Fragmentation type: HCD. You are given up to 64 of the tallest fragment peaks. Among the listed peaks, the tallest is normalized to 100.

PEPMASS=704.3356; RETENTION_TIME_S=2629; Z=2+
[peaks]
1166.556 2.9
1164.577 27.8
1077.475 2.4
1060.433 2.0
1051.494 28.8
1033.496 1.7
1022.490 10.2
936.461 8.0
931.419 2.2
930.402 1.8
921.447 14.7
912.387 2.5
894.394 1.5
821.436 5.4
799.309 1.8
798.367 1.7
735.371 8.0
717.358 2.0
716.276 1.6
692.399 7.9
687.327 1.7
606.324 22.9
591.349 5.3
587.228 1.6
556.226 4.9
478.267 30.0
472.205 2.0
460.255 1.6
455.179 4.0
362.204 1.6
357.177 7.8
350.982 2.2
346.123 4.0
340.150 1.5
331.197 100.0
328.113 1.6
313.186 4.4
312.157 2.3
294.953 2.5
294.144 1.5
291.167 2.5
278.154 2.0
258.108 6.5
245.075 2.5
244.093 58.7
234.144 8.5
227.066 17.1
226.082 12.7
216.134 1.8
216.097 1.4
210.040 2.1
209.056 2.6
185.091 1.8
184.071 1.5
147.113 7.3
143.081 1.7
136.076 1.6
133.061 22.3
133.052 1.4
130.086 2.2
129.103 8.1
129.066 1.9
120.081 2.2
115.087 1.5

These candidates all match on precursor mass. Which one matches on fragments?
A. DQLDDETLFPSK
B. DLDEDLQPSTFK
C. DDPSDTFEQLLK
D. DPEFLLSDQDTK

A

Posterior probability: 0.99
Peaks accounted for:
* 147.113 = y1
* 234.144 = y2
* 331.197 = y3
* 478.267 = y4
* 591.349 = y5
* 692.399 = y6
* 821.436 = y7
* 936.461 = y8
* 1051.494 = y9
* 1164.577 = y10
* 244.093 = b2
* 357.177 = b3
* 472.205 = b4
* 587.228 = b5
* 716.276 = b6
* 930.402 = b8
* 1077.475 = b9
* 129.103 = y1-H2O
* 130.086 = y1-NH3
* 216.134 = y2-H2O
* 313.186 = y3-H2O
* 460.255 = y4-H2O
* 1033.496 = y9-H2O
* 226.082 = b2-H2O
* 227.066 = b2-NH3
* 340.150 = b3-NH3
* 455.179 = b4-NH3
* 799.309 = b7-H2O
* 912.387 = b8-H2O
* 1060.433 = b9-NH3
* 216.097 = a2
* 185.091 = int(PS)
* 245.075 = int(DE)
* 328.113 = int(DET-H2O)
* 346.123 = int(DET)
* 362.204 = int(TLF)
* 120.081 = imm. F